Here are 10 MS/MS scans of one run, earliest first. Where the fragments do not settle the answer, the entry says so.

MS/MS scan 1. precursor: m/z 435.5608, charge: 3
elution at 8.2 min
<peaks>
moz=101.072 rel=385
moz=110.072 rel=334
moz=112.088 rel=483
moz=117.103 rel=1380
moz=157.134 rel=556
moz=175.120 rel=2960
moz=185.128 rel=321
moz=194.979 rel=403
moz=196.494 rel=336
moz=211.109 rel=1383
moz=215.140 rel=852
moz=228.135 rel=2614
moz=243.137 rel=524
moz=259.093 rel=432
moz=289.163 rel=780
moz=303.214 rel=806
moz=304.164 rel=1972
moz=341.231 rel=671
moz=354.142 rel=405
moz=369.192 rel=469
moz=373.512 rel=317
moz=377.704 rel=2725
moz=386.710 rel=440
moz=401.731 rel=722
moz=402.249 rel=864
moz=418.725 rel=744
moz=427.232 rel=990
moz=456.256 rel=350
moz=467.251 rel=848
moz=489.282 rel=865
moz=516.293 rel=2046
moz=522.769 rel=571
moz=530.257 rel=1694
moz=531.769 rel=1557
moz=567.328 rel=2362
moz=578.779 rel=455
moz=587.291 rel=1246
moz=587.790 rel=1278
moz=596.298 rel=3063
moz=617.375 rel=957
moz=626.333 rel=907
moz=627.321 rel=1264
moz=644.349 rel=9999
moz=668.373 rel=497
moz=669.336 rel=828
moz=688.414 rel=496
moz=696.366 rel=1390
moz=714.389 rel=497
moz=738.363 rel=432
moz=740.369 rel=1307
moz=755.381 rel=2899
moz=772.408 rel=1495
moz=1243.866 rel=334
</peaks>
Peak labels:
- 175.120: y1 +R
- 303.214: y2 +K
- 489.282: y4 +GE
- 617.375: y5 +K
- 688.414: y6 +A
- 401.731: y7^2 +N
- 467.251: y8^2 +M
- 531.769: y9^2 +E
- 596.298: y10^2 +E
- 243.137: b2 +IE
- 522.769: y9-18^2
- 587.291: y10-18^2
- 587.790: y10-17^2
- 215.140: a2
- 112.088: immonium R-17
Top candidate: IEEMNAKGEKR, probability 0.99

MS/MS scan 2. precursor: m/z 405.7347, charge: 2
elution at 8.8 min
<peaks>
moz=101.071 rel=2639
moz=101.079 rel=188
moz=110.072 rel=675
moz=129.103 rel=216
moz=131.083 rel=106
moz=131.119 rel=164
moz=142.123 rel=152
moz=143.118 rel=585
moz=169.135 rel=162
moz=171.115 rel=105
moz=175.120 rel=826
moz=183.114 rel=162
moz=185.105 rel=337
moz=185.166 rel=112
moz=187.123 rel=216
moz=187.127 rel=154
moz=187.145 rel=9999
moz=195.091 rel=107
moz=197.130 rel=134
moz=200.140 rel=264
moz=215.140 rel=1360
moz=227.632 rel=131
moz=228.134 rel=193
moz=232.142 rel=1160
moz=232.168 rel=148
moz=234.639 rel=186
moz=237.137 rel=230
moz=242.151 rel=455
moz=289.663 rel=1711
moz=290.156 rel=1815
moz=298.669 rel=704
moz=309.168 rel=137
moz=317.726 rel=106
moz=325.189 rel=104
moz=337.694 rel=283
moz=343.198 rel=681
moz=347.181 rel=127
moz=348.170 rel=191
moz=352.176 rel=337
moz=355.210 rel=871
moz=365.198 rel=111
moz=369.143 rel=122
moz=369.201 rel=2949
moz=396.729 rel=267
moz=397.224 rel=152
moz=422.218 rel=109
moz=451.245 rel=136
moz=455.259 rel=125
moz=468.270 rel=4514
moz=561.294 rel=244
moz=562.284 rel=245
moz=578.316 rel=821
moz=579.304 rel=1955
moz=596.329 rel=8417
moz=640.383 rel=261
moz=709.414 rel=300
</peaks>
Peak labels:
- 175.120: y1 +R
- 232.142: y2 +G
- 369.201: y3 +H
- 468.270: y4 +V
- 234.639: y4^2
- 596.329: y5 +Q
- 298.669: y5^2
- 709.414: y6 +L
- 355.210: y6^2
- 215.140: b2 +TL
- 343.198: b3 +Q
- 352.176: y3-17
- 451.245: y4-17
- 579.304: y5-17
- 290.156: y5-17^2
- 197.130: b2-18
- 325.189: b3-18
- 187.145: a2
- 396.729: prec-18^2
- 397.224: prec-17^2
- 200.140: int(QV-28)
- 228.134: int(QV)
- 237.137: int(VH)
- 242.151: int(LQ)
- 365.198: int(QVH)
- 422.218: int(QVHG)
- 101.071: immonium Q
- 110.072: immonium H
Top candidate: TLQVHGR, probability 0.99

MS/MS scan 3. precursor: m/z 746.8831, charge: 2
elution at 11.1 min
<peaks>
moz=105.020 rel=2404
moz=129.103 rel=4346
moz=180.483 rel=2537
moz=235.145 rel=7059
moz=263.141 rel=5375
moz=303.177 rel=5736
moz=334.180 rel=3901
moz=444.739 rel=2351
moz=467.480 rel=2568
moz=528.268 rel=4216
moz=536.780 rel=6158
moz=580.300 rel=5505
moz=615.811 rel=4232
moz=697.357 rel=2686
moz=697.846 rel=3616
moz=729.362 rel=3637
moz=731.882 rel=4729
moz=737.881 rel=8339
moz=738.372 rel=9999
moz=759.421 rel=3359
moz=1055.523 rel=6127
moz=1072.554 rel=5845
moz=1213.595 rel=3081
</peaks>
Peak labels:
- 759.421: y7
- 444.739: y8^2 +E
- 1072.554: y10 +PS
- 536.780: y10^2
- 580.300: y11^2 +S
- 615.811: y12^2 +A
- 697.357: y13^2 +Y
- 263.141: b2 +VY
- 334.180: b3 +A
- 1055.523: y10-17
- 528.268: y10-17^2
- 1213.595: y12-17
- 235.145: a2
- 737.881: prec-18^2
- 738.372: prec-17^2
Top candidate: VYASPSEQTAAGRR, probability 0.90

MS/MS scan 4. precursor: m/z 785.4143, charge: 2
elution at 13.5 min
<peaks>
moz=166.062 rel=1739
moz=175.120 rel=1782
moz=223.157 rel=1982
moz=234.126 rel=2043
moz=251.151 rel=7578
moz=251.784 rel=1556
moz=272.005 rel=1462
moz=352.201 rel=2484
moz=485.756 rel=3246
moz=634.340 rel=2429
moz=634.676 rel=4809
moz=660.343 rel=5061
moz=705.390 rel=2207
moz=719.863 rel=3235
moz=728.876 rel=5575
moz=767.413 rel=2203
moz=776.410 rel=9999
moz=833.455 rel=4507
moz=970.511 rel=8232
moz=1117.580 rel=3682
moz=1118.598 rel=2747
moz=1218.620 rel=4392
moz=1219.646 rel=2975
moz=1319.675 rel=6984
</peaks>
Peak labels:
- 175.120: y1 +R
- 705.390: y7
- 833.455: y8 +Q
- 970.511: y9 +H
- 485.756: y9^2
- 1117.580: y10 +F
- 1218.620: y11 +T
- 1319.675: y12 +T
- 660.343: y12^2
- 728.876: y13^2 +H
- 251.151: b2 +LH
- 352.201: b3 +T
- 719.863: y13-18^2
- 1219.646: b11-18
- 223.157: a2
- 776.410: prec-18^2
Top candidate: LHTTFHQTVTATGR, probability 0.99

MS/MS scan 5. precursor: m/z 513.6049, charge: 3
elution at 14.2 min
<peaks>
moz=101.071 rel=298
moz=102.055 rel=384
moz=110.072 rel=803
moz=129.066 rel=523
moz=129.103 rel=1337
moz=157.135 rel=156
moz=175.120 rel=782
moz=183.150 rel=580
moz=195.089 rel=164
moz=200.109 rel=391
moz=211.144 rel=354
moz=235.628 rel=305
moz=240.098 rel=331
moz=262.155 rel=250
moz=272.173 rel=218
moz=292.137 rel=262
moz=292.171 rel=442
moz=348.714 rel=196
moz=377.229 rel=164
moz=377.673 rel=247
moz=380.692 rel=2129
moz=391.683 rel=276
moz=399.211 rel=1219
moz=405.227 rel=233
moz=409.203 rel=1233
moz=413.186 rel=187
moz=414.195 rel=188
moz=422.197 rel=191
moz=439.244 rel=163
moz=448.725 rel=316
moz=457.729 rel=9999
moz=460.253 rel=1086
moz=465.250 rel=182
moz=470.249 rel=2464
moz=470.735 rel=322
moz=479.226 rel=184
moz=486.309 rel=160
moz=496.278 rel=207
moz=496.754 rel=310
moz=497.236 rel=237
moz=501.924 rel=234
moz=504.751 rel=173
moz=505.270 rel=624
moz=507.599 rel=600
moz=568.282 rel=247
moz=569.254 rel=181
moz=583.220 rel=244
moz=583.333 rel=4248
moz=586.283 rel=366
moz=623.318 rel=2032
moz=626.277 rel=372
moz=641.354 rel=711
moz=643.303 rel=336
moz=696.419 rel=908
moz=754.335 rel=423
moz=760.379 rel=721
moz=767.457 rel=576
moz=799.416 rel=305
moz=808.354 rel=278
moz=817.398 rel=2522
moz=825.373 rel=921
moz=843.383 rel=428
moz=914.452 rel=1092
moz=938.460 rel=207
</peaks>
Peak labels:
- 175.120: y1 +R
- 262.155: y2 +S
- 399.211: y3 +H
- 200.109: y3^2
- 470.249: y4 +A
- 235.628: y4^2
- 583.333: y5 +L
- 292.171: y5^2
- 696.419: y6 +I
- 348.714: y6^2
- 767.457: y7 +A
- 641.354: y11^2
- 843.383: b7
- 422.197: b7^2
- 240.098: b2-18
- 497.236: b4-18
- 626.277: b5-18
- 754.335: b6-18
- 377.673: b6-18^2
- 825.373: b7-18
- 938.460: b8-18
- 102.055: a1
- 507.599: prec-18^3
- 101.071: immonium Q
- 110.072: immonium H
Top candidate: EQKEEQAILAHSR, probability 0.99
Probable second peptide in the scan: LPGHYGVER, charge 2, m/z 514.27; its peaks: b2 211.144, b4 405.227, y4 460.253, y5 623.318, y6 760.379, y7 817.398, y8 914.452

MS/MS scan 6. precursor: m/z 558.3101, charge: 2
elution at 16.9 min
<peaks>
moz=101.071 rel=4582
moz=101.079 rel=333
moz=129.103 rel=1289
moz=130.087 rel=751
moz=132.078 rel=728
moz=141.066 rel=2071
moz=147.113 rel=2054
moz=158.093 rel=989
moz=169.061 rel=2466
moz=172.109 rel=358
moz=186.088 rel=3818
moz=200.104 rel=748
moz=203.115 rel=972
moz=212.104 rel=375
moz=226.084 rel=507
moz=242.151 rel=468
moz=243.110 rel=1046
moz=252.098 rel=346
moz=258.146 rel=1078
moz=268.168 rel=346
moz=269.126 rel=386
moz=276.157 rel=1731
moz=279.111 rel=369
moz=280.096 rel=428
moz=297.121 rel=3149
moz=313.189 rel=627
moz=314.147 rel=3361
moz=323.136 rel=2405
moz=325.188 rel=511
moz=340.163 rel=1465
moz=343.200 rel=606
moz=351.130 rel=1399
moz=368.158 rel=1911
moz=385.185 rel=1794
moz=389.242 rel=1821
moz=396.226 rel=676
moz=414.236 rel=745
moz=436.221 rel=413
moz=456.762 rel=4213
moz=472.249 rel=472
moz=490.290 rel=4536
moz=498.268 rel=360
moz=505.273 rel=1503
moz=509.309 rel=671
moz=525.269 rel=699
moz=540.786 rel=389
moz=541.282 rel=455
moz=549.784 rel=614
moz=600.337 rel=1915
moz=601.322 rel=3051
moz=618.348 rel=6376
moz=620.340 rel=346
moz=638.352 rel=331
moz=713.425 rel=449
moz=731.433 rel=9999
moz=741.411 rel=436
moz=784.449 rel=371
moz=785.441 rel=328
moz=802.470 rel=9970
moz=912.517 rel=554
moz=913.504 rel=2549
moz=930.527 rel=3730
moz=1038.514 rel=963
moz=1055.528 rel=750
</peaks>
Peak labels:
- 147.113: y1 +K
- 276.157: y2 +E
- 389.242: y3 +L
- 490.290: y4 +T
- 618.348: y5 +Q
- 731.433: y6 +I
- 802.470: y7 +A
- 930.527: y8 +Q
- 186.088: b2 +AN
- 314.147: b3 +Q
- 385.185: b4 +A
- 498.268: b5 +I
- 129.103: y1-18
- 130.087: y1-17
- 258.146: y2-18
- 600.337: y5-18
- 601.322: y5-17
- 713.425: y6-18
- 785.441: y7-17
- 912.517: y8-18
- 913.504: y8-17
- 456.762: y8-18^2
- 169.061: b2-17
- 297.121: b3-17
- 368.158: b4-17
- 158.093: a2
- 172.109: int(QA-28)
- 200.104: int(QA)
- 242.151: int(IQ)
- 243.110: int(NQ)
- 313.189: int(QAI)
- 325.188: int(IQT-18)
- 343.200: int(IQT)
- 414.236: int(AIQT)
- 101.071: immonium Q
Top candidate: ANQAIQTLEK, probability 0.80 / ANQALQTLEK, probability 0.15
The I/L forms fit the peaks equally well.

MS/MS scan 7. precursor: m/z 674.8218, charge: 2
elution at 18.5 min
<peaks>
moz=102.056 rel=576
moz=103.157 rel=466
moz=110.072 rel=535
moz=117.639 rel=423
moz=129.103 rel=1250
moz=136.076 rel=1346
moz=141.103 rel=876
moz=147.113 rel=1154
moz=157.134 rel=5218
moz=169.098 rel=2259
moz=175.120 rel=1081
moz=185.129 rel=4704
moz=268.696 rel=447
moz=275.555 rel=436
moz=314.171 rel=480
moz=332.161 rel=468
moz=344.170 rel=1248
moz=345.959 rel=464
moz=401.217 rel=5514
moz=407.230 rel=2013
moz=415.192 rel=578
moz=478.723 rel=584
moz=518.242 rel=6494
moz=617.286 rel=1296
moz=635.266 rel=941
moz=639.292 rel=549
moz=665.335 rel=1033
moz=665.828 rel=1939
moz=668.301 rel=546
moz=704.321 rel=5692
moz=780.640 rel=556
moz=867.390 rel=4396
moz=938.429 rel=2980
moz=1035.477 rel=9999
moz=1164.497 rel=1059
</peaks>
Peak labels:
- 175.120: y1 +R
- 401.217: y3 +PE
- 617.286: y5 +TD
- 704.321: y6 +S
- 867.390: y7 +Y
- 938.429: y8 +A
- 1035.477: y9 +P
- 518.242: y9^2
- 185.129: b2 +AL
- 314.171: b3 +E
- 157.134: a2
- 665.828: prec-18^2
- 141.103: int(PA-28)
- 169.098: int(PA)
- 332.161: int(PAY)
- 635.266: int(PAYSTD)
- 102.056: immonium E
- 136.076: immonium Y
Top candidate: ALEPAYSTDPER, probability 0.90

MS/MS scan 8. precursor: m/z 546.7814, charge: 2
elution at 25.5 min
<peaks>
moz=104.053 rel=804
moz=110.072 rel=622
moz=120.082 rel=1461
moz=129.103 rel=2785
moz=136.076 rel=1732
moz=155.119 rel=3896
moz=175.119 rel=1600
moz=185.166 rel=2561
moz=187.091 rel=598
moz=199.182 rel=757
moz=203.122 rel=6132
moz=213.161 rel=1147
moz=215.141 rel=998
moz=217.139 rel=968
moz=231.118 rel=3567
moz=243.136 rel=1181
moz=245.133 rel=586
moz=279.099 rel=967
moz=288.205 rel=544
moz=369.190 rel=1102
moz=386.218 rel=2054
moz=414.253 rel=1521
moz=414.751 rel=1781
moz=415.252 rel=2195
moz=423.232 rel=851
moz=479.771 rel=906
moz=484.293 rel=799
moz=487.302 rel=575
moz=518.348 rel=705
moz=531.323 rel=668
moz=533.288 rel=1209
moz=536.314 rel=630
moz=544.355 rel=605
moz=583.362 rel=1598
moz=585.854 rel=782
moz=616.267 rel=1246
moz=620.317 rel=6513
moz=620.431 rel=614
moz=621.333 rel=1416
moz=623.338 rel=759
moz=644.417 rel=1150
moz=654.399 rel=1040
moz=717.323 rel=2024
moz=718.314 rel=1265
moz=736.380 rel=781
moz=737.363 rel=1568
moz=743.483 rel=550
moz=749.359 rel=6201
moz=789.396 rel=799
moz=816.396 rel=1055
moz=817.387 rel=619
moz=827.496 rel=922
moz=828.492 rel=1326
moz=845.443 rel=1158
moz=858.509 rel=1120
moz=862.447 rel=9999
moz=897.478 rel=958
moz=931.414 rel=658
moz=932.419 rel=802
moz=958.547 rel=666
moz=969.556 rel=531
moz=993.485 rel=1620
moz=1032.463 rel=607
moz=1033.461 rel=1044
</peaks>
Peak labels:
- 175.119: y1 +R
- 386.218: y3 +PN
- 533.288: y4 +F
- 620.317: y5 +S
- 749.359: y6 +E
- 862.447: y7 +L
- 993.485: y8 +M
- 231.118: b2 +VM
- 369.190: y3-17
- 203.122: a2
- 215.141: int(LE-28)
- 217.139: int(ML-28)
- 243.136: int(LE)
- 245.133: int(ML)
- 104.053: immonium M
- 120.082: immonium F
Top candidate: VMLESFPNR, probability 0.99

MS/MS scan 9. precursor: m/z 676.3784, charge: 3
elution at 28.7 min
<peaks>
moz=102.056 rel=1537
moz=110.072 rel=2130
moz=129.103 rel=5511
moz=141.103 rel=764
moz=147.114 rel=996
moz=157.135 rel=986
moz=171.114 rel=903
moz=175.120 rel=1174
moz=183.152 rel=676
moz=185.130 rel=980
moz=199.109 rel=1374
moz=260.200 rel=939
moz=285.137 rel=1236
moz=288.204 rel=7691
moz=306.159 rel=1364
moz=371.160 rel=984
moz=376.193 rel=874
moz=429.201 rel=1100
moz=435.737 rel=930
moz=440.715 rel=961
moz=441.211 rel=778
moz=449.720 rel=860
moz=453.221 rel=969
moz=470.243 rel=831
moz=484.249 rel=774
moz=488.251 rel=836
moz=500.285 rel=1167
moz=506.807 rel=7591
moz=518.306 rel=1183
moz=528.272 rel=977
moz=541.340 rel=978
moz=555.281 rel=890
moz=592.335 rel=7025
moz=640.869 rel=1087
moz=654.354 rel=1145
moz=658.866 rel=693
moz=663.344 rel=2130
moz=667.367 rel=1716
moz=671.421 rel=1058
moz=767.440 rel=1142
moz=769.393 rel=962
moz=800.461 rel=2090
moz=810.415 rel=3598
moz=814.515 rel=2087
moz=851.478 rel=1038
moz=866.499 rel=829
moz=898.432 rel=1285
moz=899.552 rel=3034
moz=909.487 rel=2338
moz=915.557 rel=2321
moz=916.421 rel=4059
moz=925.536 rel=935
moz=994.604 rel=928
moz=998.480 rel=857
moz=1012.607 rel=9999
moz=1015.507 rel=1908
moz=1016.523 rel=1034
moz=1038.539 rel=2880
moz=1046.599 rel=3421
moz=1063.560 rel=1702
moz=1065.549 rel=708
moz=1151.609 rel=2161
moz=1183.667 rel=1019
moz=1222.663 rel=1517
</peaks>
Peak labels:
- 147.114: y1 +K
- 814.515: y8
- 915.557: y9 +T
- 1012.607: y10 +P
- 506.807: y10^2
- 488.251: b5
- 1015.507: b10
- 129.103: y1-18
- 994.604: y10-18
- 470.243: b5-18
- 769.393: b8-18
- 898.432: b9-18
- 449.720: b9-18^2
- 998.480: b10-17
- 371.160: int(PTGD)
- 429.201: int(PTTE)
- 528.272: int(PTTEV)
- 555.281: int(PTGDIA)
- 102.056: immonium E
Top candidate: GKNSTPTTEVPTGDIAVLVK, probability 0.90
Probable second peptide in the scan: KALEVFYPDIR, charge 2, m/z 675.88; its peaks: y1 175.120, y2 288.204, y4 500.285, b5 541.340, y6 810.415, y7 909.487, y9 1151.609

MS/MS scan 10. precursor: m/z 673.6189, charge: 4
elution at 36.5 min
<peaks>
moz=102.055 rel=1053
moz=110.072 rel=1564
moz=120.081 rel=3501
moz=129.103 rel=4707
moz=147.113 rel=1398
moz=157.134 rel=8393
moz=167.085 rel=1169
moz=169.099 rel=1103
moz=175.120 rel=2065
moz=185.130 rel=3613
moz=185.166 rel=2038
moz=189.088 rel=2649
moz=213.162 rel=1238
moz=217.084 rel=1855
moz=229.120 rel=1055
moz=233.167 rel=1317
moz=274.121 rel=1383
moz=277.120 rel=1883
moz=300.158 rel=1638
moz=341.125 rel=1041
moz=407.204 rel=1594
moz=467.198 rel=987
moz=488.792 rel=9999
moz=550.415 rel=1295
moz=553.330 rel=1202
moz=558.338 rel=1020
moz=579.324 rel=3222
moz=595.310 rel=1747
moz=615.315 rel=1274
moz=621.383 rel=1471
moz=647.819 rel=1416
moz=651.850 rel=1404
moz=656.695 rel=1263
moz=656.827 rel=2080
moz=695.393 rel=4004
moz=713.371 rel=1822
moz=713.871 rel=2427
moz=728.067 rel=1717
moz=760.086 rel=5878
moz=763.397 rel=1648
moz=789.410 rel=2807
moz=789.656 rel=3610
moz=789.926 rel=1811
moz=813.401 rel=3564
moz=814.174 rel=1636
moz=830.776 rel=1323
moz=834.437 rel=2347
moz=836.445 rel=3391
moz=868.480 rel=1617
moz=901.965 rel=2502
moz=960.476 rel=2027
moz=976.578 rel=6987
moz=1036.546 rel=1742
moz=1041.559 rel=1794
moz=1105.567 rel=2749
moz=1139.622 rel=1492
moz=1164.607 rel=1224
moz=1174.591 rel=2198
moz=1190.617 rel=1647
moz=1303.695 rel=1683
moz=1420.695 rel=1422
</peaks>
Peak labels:
- 175.120: y1 +R
- 558.338: y5
- 695.393: y6 +H
- 976.578: y9 +PAL
- 488.792: y9^2
- 656.695: y17^3
- 1041.559: y18^2 +N
- 1139.622: y20^2 +PV
- 760.086: y20^3
- 836.445: y22^3 +DN
- 185.130: b2 +AI
- 300.158: b3 +D
- 157.134: a2
- 102.055: immonium E
- 110.072: immonium H
Top candidate: AIDNPVNYRYPLEGLPALHQALAR, probability 0.90

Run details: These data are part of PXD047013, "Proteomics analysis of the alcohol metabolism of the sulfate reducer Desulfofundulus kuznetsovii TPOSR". Organism(s): Desulfofundulus sp. TPOSR. The study asks which enzymes a newly isolated thermophilic sulfate reducer uses to oxidise methanol, since its methyl transferase operon is incomplete. Cells were grown with sulfate and methanol, ethanol or lactate as electron donor, in medium with or without cobalt and vitamin B12, and whole-cell proteomes were compared by label-free quantification. The sample: strain: TPOSR (DSM 110707); genome: GCF_011393055.1; material: cells; treatment: lactate (20 mM) as electron donor; time: mid-exponential phase. Protease used: trypsin. MS/MS on Orbitrap Exploris 480, fragmentation by HCD.